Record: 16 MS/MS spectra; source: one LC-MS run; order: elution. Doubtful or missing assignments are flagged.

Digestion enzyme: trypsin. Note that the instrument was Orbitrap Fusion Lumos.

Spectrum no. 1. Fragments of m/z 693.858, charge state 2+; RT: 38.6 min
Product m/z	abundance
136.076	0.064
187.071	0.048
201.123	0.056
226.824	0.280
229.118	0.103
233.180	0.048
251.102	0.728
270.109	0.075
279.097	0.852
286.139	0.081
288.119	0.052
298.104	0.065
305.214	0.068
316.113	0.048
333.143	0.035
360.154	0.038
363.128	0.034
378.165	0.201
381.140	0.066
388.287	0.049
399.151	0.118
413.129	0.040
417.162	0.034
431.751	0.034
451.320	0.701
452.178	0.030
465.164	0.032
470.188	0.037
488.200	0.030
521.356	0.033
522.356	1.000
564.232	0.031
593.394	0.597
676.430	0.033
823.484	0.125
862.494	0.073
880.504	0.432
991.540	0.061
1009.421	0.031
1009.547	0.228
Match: DYVEGETAAK[TMTpro] 0.99
Marked peaks:
imm. Y: 136.08
internal-EG: 187.07
internal-VE-CO: 201.12
internal-VE: 229.12
a2: 251.10
internal-GET-H2O: 270.11
b2: 279.10
internal-VEG: 286.14
internal-GET: 288.12
internal-EGE-H2O: 298.10
tag ion: 305.21
internal-EGE: 316.11
b3-H2O: 360.15
b3: 378.17
internal-EGET: 417.16
y6-H2O++: 431.75
y1: 451.32
y2: 522.36
b5: 564.23
y3: 593.39
y4-H2O: 676.43
y5: 823.48
y6-H2O: 862.49
y6: 880.50
y7-H2O: 991.54
y7: 1009.55

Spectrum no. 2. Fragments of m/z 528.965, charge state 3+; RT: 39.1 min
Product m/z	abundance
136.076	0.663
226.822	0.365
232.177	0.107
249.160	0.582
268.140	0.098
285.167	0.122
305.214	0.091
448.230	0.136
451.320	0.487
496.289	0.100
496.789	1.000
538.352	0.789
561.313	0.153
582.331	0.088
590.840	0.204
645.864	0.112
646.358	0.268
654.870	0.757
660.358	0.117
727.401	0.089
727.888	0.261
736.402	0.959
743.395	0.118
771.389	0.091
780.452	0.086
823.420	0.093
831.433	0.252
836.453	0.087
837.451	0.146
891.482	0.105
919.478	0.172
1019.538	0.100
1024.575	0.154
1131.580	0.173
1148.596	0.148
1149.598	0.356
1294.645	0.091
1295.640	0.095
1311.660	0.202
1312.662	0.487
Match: IYQRPFGGQSK[TMTpro] 0.99
Marked peaks:
imm. Y: 136.08
a2: 249.16
internal-QR: 285.17
tag ion: 305.21
internal-YQR: 448.23
y1: 451.32
y2: 538.35
b4: 561.31
y8-NH3++: 582.33
y8++: 590.84
y9-H2O++: 645.86
y9-NH3++: 646.36
y9++: 654.87
y10-H2O++: 727.40
y10-NH3++: 727.89
y10++: 736.40
y5: 780.45
a8: 891.48
b8: 919.48
y7: 1024.58

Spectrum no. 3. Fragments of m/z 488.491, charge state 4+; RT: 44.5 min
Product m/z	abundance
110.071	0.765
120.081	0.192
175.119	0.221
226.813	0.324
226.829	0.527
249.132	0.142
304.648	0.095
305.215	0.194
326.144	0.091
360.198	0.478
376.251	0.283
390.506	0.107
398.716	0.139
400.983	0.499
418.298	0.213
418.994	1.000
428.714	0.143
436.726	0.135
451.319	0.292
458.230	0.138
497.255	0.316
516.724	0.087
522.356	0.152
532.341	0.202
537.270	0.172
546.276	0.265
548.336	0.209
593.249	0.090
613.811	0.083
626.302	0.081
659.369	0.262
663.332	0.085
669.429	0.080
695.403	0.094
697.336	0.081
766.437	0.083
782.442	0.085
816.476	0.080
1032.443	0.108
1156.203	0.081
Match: [TMTpro]-LNFSH[Oxidation]GDYAEHGQR 0.65 or something else 0.35
Marked peaks:
imm. H: 110.07
imm. F: 120.08
y1: 175.12
y4++: 249.13
y5-H2O++: 304.65
tag ion: 305.22
y3: 360.20
b1: 418.30
y4: 497.26
y9++: 516.72
b2: 532.34
b7-H2O++: 537.27
b7++: 546.28
y10++: 593.25
y5: 626.30
b9++: 663.33
y6: 697.34
b4: 766.44
y9: 1032.44

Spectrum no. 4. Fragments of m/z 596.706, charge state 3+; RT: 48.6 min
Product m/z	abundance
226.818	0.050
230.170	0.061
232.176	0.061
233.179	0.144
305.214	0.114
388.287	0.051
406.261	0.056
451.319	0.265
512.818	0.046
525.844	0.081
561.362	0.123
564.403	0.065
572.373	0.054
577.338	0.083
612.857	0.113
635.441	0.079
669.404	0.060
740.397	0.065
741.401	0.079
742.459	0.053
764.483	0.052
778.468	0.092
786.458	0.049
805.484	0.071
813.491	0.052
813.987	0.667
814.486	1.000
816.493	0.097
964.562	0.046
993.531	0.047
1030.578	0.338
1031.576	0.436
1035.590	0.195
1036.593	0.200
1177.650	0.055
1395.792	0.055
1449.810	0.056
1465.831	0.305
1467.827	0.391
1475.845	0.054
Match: [TMTpro]-SK[TMTpro]AEQ[Deamidated]ALK[TMTpro] 0.85 or something else 0.15
Marked peaks:
tag ion: 305.21
y1: 451.32
b4++: 512.82
y2: 564.40
b5++: 577.34
b6++: 612.86
y3: 635.44
b7++: 669.40
y4: 764.48
y6: 964.56

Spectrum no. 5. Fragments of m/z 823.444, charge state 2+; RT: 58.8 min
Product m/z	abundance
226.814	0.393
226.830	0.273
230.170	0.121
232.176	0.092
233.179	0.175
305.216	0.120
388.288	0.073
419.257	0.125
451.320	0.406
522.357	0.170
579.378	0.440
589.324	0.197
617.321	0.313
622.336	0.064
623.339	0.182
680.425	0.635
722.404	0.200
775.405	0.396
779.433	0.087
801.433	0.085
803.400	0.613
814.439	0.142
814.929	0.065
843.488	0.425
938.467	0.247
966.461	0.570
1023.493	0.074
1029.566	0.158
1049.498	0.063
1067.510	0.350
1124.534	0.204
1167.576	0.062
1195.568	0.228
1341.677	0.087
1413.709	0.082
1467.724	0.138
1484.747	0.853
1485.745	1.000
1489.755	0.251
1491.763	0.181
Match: [TMTpro]-D[Dehydrated]NTWYTGAK[TMTpro] 0.50 or [TMTpro]-DNT[Dehydrated]WYTGAK[TMTpro] 0.40
Same sequence; the site is what is uncertain.
Marked peaks (top candidate):
tag ion: 305.22
y1: 451.32
y2: 522.36
y3: 579.38
a3: 589.32
b3: 617.32
y4: 680.43
a4: 775.41
b4: 803.40
precursor-H2O++: 814.44
precursor-NH3++: 814.93
y5: 843.49
a5: 938.47
b5: 966.46
y6: 1029.57
b6-H2O: 1049.50
b6: 1067.51
b7: 1124.53
a8: 1167.58
b8: 1195.57

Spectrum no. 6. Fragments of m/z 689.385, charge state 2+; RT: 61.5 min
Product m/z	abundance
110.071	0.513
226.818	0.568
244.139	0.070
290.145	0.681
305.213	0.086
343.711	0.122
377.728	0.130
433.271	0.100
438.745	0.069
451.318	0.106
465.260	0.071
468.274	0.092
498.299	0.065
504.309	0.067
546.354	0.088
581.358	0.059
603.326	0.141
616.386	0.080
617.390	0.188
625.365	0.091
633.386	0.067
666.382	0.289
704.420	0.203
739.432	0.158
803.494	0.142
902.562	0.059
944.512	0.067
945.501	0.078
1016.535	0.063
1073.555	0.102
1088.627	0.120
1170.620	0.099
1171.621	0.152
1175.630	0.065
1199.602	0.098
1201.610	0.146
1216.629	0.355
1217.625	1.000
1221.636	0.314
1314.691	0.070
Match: [TMTpro]-GALSAVVADS[Formyl]R 0.90
Marked peaks:
y2: 290.15
tag ion: 305.21
b2: 433.27
b3: 546.35
b4: 633.39
b5: 704.42
b6: 803.49
b7: 902.56
y9: 945.50
y10: 1016.54
b9: 1088.63

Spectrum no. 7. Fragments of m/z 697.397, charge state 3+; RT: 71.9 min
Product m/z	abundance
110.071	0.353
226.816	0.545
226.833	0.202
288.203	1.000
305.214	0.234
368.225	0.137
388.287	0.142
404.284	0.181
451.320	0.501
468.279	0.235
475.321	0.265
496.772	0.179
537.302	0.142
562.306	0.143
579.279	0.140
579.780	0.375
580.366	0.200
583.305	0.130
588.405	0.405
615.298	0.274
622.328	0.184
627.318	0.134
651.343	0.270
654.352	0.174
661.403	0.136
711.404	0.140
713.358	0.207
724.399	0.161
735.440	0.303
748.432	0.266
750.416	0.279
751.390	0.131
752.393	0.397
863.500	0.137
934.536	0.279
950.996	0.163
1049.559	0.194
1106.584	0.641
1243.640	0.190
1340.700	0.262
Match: [TMTpro]-VAIM[Oxidation]QEALTTMEK[TMTpro] with an M+1 precursor 0.90
From protein: Uncharacterized protein (Bd0635, Q6MQ49) | Protein's organism: Bdellovibrio bacteriovorus
Marked peaks:
tag ion: 305.21
b1: 404.28
y1: 451.32
b2: 475.32
y2: 580.37
b3: 588.41
y3: 711.40
b4: 735.44
y10++: 751.39
b5: 863.50

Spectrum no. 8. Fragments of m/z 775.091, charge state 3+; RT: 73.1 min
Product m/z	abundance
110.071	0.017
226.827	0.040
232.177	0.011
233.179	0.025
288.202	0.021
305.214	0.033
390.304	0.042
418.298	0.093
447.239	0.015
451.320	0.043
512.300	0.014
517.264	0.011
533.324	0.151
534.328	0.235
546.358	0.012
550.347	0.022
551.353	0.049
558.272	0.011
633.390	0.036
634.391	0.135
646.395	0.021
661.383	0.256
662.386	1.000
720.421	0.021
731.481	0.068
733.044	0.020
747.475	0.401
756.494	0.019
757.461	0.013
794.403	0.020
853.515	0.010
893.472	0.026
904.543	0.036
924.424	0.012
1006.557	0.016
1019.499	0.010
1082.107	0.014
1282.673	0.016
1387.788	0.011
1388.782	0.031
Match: [TMTpro]-MQ[Deamidated]TQVLFEHPLNEK[TMTpro] 0.45 or [TMTpro]-MQTQ[Deamidated]VLFEHPLNEK[TMTpro] 0.40 or something else 0.15
Same sequence; the site is what is uncertain.
Marked peaks (top candidate):
imm. H: 110.07
tag ion: 305.21
y1: 451.32
y6-H2O++: 512.30
b4: 794.40
b5: 893.47
y5: 904.54
b6: 1006.56
b8: 1282.67

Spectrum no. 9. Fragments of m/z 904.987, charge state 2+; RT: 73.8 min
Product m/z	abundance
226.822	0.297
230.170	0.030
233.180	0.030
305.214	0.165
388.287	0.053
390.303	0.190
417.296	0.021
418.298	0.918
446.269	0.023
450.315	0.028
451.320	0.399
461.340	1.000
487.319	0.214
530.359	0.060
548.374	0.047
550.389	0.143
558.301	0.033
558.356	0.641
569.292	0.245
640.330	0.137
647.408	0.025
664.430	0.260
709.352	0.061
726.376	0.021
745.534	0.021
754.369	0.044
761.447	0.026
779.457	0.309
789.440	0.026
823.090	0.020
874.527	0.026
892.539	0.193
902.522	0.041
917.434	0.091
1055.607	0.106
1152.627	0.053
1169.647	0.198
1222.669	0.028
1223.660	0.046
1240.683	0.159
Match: [TMTpro]-LC[Trioxidation]ANYIDNVK[TMTpro] 0.90
From protein: Serine protein kinase (prkA, Q6MR70) | Protein's organism: Bdellovibrio bacteriovorus
Marked peaks:
tag ion: 305.21
a1: 390.30
b1: 418.30
y1: 451.32
y2: 550.39
b2: 569.29
b3: 640.33
y3-NH3: 647.41
y3: 664.43
a4: 726.38
b4: 754.37
y4-H2O: 761.45
y4: 779.46
y5-H2O: 874.53
y5: 892.54
b5: 917.43
y6: 1055.61
y7-NH3: 1152.63
y7: 1169.65
y8-H2O: 1222.67
y8-NH3: 1223.66
y8: 1240.68

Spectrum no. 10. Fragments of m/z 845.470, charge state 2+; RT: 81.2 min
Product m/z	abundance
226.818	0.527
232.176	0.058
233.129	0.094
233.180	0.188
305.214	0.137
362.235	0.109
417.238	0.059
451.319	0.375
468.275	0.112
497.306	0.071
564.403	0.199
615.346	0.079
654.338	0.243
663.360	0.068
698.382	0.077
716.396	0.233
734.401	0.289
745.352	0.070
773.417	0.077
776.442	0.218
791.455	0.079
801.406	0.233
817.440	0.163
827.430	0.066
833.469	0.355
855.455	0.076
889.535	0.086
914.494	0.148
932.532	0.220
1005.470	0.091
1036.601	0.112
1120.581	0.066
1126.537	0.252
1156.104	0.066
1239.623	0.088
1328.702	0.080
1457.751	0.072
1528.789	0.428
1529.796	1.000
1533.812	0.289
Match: [TMTpro]-GYEFIN[Ammonia-loss]DIK[TMTpro] 0.75 or something else 0.25
Marked peaks:
tag ion: 305.21
b1: 362.24
y1: 451.32
a2: 497.31
y2: 564.40
b3: 654.34
a4: 773.42
y4: 776.44
b4: 801.41
y5: 889.54
b5: 914.49
y6: 1036.60
b7: 1126.54
b8: 1239.62
y8: 1328.70

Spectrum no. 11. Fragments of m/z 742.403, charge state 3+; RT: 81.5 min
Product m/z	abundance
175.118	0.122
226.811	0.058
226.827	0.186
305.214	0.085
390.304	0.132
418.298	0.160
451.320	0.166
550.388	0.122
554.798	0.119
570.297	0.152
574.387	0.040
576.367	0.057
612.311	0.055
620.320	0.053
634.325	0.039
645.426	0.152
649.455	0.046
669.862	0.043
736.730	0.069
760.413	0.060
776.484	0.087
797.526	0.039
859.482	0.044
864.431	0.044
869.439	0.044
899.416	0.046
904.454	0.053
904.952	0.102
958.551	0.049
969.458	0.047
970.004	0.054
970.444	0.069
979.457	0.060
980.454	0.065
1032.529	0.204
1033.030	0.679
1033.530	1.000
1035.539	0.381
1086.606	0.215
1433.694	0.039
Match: [TMTpro]-IASLSPEDQVVVMQNLR + a sodium ion in place of a proton (+21.982 Da) (site open) 0.90
From protein: Iron-containing redox enzyme family protein (Bd2464, Q6MKD5) | Protein's organism: Bdellovibrio bacteriovorus
Marked peaks:
y1: 175.12
tag ion: 305.21
a1: 390.30
b1: 418.30
b3: 576.37
y10++: 612.31
precursor-NH3+++: 736.73
y6: 760.41
b5: 776.48
y7: 859.48
y16++: 904.45
y16++ isotope: 904.95
y8: 958.55
y9: 1086.61

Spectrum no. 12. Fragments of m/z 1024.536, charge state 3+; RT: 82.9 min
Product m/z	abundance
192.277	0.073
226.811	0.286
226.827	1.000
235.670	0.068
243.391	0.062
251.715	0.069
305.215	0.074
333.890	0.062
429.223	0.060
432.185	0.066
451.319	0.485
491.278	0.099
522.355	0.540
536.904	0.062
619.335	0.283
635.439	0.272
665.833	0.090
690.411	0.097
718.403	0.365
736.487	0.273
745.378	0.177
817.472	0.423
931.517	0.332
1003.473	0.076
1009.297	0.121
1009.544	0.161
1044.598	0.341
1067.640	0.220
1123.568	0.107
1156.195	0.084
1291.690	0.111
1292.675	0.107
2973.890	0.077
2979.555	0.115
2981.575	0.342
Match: [TMTpro]-GEQVVNIGSQDM[Oxidation]NDEVWLTLAK[TMTpro] with an M+1 precursor 0.50 or [TMTpro]-GEQVVNIGSQDMNDEVW[Oxidation]LTLAK[TMTpro] with an M+1 precursor 0.25 or [TMTpro]-GEQVVNIGSQDM[Oxidation]N[Deamidated]DEVWLTLAK[TMTpro] 0.10 or something else 0.15
Marked peaks (top candidate):
tag ion: 305.22
y1: 451.32
b2: 491.28
y2: 522.36
b3: 619.34
y3: 635.44
a4: 690.41
b4: 718.40
y4: 736.49
b5: 817.47
b6: 931.52
b7: 1044.60

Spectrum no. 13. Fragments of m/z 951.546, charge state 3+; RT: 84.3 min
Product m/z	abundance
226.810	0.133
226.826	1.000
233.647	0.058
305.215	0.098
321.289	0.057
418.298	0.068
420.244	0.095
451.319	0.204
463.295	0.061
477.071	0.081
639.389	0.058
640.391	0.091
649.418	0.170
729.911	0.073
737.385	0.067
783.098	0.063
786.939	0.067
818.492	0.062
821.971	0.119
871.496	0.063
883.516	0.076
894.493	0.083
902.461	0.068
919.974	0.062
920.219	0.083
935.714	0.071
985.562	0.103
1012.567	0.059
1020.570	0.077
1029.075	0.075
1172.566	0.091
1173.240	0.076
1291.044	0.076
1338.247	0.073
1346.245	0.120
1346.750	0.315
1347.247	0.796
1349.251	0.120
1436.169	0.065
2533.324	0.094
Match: [TMTpro]-VK[TMTpro]DDLQELAVVESFPTK[TMTpro] with a sodium ion in place of a proton (+21.982 Da); the site is not settled 0.90
Marked peaks:
tag ion: 305.22
y1: 451.32
y3: 649.42
b7++: 729.91
b9++: 821.97
b10++: 871.50
y5: 883.52
b12++: 985.56
y6: 1012.57
b13-NH3++: 1020.57
b13++: 1029.08

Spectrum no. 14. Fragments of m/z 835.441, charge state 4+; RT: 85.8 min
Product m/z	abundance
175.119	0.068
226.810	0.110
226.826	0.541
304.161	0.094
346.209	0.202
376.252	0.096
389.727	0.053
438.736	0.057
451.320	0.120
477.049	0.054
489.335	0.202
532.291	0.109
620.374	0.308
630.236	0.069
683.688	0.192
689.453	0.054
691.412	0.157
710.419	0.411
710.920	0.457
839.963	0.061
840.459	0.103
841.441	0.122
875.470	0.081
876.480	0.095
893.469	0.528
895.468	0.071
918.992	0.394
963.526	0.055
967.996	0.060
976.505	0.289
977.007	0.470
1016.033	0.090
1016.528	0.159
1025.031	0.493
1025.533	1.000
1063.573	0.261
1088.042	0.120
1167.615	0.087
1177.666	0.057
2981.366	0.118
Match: [TMTpro]-AIMASDLGLNPN[Deamidated]SAGSDIRVPLPPLTEER 0.40 or something else 0.60
Marked peaks:
y1: 175.12
y2: 304.16
b1: 376.25
b2: 489.34
b3: 620.37
y19+++: 683.69
b4: 691.41
y12++: 710.42
y12++ isotope: 710.92
y15++: 839.96
y15++ isotope: 840.46
y7: 841.44
y16++: 875.47
b6: 893.47
y17++: 918.99
y18-NH3++: 968.00
y18++: 976.51
y18++ isotope: 977.01
y19-H2O++: 1016.03
y19-NH3++: 1016.53
y19++: 1025.03
y19++ isotope: 1025.53
b8: 1063.57

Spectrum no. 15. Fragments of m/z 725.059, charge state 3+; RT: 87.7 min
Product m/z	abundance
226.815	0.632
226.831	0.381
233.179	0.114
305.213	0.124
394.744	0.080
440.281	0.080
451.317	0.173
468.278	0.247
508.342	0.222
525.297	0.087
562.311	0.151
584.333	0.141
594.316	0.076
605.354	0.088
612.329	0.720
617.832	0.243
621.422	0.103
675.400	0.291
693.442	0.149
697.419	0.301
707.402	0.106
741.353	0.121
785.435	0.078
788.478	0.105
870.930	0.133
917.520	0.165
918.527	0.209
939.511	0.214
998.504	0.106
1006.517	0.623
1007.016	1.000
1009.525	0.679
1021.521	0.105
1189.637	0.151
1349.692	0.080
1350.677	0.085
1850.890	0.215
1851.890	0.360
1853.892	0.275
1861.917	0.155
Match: [TMTpro]-YGSLVDVYEEAIGK[TMTpro] with a sodium ion in place of a proton (+21.982 Da); the site is not settled 0.90
From protein: Long-chain-fatty-acid--CoA ligase (fadD, Q6MM42) | Protein's organism: Bdellovibrio bacteriovorus
Marked peaks:
tag ion: 305.21
a1: 440.28
y1: 451.32
b1: 468.28
y2: 508.34
b2: 525.30
a3: 584.33
b3-H2O: 594.32
b3: 612.33
y8++: 617.83
y3: 621.42
b4-H2O: 707.40
b6: 939.51
y9: 1349.69

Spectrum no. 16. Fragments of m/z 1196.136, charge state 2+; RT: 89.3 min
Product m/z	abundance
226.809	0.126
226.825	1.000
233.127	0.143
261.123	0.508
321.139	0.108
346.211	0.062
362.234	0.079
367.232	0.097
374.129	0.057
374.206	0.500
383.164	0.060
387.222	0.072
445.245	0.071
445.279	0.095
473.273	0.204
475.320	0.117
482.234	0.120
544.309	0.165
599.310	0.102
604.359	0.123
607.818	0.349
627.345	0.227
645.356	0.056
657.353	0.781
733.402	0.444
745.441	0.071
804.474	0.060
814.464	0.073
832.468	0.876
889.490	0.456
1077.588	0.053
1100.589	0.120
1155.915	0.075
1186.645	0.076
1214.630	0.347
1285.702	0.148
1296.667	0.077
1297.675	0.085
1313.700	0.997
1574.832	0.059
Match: [TMTpro]-GIEEVGPNNVPYIVATITSN 0.99
Marked peaks:
internal-PY-CO: 233.13
internal-PY: 261.12
y3: 321.14
b1: 362.23
internal-PYI: 374.21
internal-GPNN: 383.16
internal-ATIT: 387.22
internal-VPYI: 473.27
b2: 475.32
internal-PYIVA: 544.31
b3: 604.36
internal-PYIVAT: 645.36
b4: 733.40
a5: 804.47
b5-H2O: 814.46
b5: 832.47
b6: 889.49
b8: 1100.59
b9: 1214.63
a10: 1285.70
b10-NH3: 1296.67
b10-NH3 isotope: 1297.68
b10: 1313.70